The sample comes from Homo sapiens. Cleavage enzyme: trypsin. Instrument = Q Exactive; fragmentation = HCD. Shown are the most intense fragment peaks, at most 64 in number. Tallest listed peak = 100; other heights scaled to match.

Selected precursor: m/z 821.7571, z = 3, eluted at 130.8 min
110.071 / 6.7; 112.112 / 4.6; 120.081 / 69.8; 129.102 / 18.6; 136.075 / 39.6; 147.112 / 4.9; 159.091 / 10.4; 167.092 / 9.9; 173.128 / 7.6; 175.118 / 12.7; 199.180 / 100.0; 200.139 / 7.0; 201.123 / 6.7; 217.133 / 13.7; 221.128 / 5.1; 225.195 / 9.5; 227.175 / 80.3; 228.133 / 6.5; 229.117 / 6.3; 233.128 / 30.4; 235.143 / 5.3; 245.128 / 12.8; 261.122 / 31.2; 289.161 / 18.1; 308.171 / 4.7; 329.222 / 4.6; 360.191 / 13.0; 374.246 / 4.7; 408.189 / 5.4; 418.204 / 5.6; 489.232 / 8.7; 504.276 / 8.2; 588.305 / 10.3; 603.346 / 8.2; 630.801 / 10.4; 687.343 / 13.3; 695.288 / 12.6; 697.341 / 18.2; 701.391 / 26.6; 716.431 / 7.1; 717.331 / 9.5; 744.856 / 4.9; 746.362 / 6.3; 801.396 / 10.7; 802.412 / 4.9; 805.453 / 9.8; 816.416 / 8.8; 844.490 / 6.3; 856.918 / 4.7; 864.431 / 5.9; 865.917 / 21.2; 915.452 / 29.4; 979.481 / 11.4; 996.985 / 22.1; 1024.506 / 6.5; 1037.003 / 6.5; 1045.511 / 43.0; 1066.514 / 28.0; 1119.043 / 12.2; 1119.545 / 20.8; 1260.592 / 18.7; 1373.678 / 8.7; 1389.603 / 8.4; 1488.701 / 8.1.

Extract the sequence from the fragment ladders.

From precursor m/z 821.7571 and charge 3+, the neutral mass comes to 2462.249 Da.

y fragments, read from the C-terminus, starting with one water and one proton (19.018):
y1 175.118: +156.100 = R
y2 289.161: +114.043 = N
y3 418.204: +129.043 = E
y5 588.305: +170.101 = a gap that could be A + V, or G + L/I
y6 701.391: +113.086 = L/I
y7 816.416: +115.025 = D
y8 979.481: +163.065 = Y
y9 1066.514: +87.033 = S
y10 1260.592: +194.078 = H(+57.02)
y11 1373.678: +113.086 = L/I
y12 1488.701: +115.023 = D
Final y -> MH+: 974.56 = a stretch that the mass alone does not identify

b ions in order from the N-terminus, measured from a proton (1.007):
b2 227.175: +226.168 = a gap consistent with L/I + L/I
b3 374.246: +147.071 = F

Across the two ladders, b 374.246 to the complement of y 1488.701: 601.32 = a stretch that the mass alone does not identify

The steps fix <gap 226.168>F<gap 601.32>DLH(cam)SYDL<gap 170.101>ENR, where a mass stands for residues that they leave open. Each L may be isoleucine.

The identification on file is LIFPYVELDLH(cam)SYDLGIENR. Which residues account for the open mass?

The gap of 226.168 is LI, calculated 226.168.
The gap of 601.32 is PYVEL, calculated 601.311.
The gap of 170.101 is GI, calculated 170.106.
Whole peptide: calculated 2462.248 Da, measured 2462.249.

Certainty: 0.90
Explained peaks: [(199.180, "a2"), (227.175, "b2"), (120.081, "immonium F"), (1045.511, "y17++"), (136.075, "immonium Y"), (261.122, "internal PY"), (233.128, "internal PY-CO"), (915.452, "y15++"), (1066.514, "y9"), (701.391, "y6"), (996.985, "y16++"), (865.917, "y14++"), (1119.545, "y18++ M+1"), (1260.592, "y10"), (697.341, "y17+++"), (289.161, "y2"), (217.133, "internal FP-CO"), (687.343, "y11++"), (360.191, "internal PYV"), (245.128, "internal FP"), (175.118, "y1"), (1119.043, "y18++"), (979.481, "y8"), (801.396, "y13++"), (630.801, "y10++"), (588.305, "y5"), (816.416, "y7"), (489.232, "internal PYVE"), (1373.678, "y11"), (1488.701, "y12"), (201.123, "internal VE-CO"), (110.071, "immonium H"), (1037.003, "y17-NH3++"), (229.117, "internal VE"), (746.362, "y18+++"), (418.204, "y3"), (408.189, "internal FPY"), (744.856, "y12++"), (856.918, "y14-H2O++"), (374.246, "b3"), (308.171, "internal LH(cam)")]